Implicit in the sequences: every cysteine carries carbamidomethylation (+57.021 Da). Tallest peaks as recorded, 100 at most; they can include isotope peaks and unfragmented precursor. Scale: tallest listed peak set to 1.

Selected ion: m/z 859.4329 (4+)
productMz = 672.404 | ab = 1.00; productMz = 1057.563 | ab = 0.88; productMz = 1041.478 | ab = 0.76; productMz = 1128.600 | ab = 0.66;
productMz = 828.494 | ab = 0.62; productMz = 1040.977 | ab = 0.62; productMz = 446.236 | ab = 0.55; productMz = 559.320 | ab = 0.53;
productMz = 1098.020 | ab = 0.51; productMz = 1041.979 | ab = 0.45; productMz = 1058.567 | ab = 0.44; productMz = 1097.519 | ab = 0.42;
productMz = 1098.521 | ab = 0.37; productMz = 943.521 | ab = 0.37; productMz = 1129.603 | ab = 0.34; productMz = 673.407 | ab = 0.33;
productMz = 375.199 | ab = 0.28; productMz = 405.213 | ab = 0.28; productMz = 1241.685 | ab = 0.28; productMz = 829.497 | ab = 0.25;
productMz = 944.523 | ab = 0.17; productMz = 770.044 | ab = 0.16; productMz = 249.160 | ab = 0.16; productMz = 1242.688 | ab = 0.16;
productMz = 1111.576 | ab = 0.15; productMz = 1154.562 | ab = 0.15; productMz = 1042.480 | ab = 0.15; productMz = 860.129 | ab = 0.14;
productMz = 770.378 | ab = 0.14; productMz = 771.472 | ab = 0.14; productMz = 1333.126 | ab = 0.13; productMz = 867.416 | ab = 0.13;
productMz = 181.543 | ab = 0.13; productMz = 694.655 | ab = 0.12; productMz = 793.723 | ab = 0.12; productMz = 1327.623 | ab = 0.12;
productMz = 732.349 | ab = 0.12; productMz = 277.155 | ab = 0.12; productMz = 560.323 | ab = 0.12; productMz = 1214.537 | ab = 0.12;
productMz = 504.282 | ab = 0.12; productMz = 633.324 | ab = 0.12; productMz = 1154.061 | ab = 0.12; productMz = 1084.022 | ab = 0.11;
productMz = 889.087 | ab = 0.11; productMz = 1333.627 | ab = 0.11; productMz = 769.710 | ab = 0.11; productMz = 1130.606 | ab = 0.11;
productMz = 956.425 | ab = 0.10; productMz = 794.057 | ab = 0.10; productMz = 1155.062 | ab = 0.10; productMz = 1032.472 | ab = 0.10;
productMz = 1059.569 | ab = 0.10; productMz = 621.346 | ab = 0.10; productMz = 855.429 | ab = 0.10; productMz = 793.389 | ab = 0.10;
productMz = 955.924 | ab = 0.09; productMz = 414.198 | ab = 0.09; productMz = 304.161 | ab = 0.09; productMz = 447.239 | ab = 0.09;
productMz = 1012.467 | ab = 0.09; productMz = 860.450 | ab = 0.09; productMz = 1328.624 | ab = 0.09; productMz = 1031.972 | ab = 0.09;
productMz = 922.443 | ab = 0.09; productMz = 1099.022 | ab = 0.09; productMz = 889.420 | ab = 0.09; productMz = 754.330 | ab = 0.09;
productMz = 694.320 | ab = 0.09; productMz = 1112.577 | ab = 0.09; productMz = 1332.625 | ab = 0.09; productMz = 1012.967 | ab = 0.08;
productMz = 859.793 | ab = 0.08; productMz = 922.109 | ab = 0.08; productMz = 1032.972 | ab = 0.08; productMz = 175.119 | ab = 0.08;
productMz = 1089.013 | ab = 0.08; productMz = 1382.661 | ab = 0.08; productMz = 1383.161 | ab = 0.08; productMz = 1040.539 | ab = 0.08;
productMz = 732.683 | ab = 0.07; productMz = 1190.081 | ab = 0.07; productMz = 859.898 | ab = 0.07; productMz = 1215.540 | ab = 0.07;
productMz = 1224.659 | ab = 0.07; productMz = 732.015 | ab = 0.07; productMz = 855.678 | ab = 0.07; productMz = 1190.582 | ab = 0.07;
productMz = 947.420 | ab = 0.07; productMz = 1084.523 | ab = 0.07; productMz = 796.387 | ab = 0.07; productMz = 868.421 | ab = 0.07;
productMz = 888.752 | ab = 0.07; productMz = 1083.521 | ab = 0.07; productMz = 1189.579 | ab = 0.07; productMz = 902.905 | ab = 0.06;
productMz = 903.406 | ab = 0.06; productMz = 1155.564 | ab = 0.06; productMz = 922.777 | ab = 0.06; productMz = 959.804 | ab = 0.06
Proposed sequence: LYQVEYAM(ox)EAIGHAGTCLGILANDGVLLAAER (confidence 0.99)
Monoisotopic mass: 3433.7010 Da | Error: +0.4 ppm | Explained intensity: 82% | Observed mass: 3433.702 Da | Order not shown by the fragments: L1-Y2, M8-A10, G12-C17
Peak labels: 175.12: y1 +R; 304.16: y2 +E; 375.20: y3 +A; 446.24: y4 +A; 559.32: y5 +L; 672.40: y6 +L; 771.47: y7 +V; 828.49: y8 +G; 943.52: y9 +D; 1057.56: y10 +N; 1128.60: y11 +A; 1241.69: y12 +L; 621.35: y12^2; 277.16: b2 +LY; 405.21: b3 +Q; 504.28: b4 +V; 633.32: b5 +E; 796.39: b6 +Y; 867.42: b7 +A; 1214.54: b10 +M(ox)EA; 1327.62: b11 +I; 955.92: b17^2; 1012.47: b18^2 +L; 1040.98: b19^2 +G; 1097.52: b20^2 +I; 1154.06: b21^2 +L; 1189.58: b22^2 +A; 1332.63: b25^2 +NDG; 1040.54: y10-NH3; 1111.58: y11-NH3; 1224.66: y12-NH3; 1031.97: b19-H2O^2; 1089.01: b20-NH3^2; 249.16: a2; 414.20: internal LAND; 447.24: y4 M+1; 560.32: y5 M+1; 673.41: y6 M+1; 829.50: y8 M+1; 868.42: b7 M+1; 944.52: y9 M+1; 956.43: b17^2 M+1; 1012.97: b18^2 M+1; 1032.47: b19-H2O^2 M+1; 1032.97: b19-H2O^2 M+2; 1041.48: b19^2 M+1; 1041.98: b19^2 M+2; 1042.48: b19^2 M+3; 1058.57: y10 M+1; 1059.57: y10 M+2; 1098.02: b20^2 M+1; 1098.52: b20^2 M+2; 1099.02: b20^2 M+3; 1112.58: y11-NH3 M+1; 1129.60: y11 M+1; 1130.61: y11 M+2; 1154.56: b21^2 M+1; 1155.06: b21^2 M+2; 1155.56: b21^2 M+3; 1190.08: b22^2 M+1; 1190.58: b22^2 M+2; 1215.54: b10 M+1; 1242.69: y12 M+1; 1328.62: b11 M+1; 1333.13: b25^2 M+1; 1333.63: b25^2 M+2

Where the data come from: The sample comes from Homo sapiens. Cells crosslinked with SDA and UV, streptavidin pull-down, TEV elution, digestion; peptides fractionated by size exclusion (Superdex 30) then SCX; Orbitrap Eclipse, BoxCar acquisition, optional FAIMS. Protein cleavage by trypsin. Instrument | Orbitrap Eclipse.